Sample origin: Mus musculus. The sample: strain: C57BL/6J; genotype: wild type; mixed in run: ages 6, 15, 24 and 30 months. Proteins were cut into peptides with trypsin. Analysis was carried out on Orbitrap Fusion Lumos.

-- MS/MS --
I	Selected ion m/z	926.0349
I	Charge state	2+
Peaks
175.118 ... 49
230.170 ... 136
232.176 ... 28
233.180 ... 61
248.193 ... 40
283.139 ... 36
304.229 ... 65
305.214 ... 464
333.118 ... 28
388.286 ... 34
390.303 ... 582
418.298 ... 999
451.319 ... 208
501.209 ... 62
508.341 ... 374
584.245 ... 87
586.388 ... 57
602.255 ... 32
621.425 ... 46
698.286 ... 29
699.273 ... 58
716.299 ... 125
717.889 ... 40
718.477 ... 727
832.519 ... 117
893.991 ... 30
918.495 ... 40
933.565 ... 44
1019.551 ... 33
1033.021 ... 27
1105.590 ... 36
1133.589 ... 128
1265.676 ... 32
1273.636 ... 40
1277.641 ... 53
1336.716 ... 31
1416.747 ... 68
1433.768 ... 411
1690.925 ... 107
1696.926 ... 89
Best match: [+304.2071]-IPANW[+31.9898]TNPLGK[+304.2071] [90%]
Modifications: a TMTpro tag on the N-terminus, dioxidation on W5 and a TMTpro tag on K11; Chemical formula: C72[13C]14H137N17[15N]4O23; Matched intensity: 83%; Backbone bonds with an ion: 9 of 10; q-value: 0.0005; Precursor neutral mass: 1850.055 Da
Fragment matches:
* 451.319 = y1
* 508.341 = y2
* 621.425 = y3
* 718.477 = y4
* 832.519 = y5
* 933.565 = y6
* 1265.676 = y8
* 1336.716 = y9
* 1433.768 = y10
* 418.298 = b1
* 586.388 = b3
* 918.495 = b5
* 1019.551 = b6
* 1133.589 = b7
* 1416.747 = y10-NH3
* 390.303 = a1
* 1105.590 = a7
* 283.139 = internal-PAN
* 333.118 = internal-NW[+31.9898]
* 501.209 = internal-PANW[+31.9898]
* 602.255 = internal-PANW[+31.9898]T
* 716.299 = internal-PANW[+31.9898]TN
* 305.214 = intact tag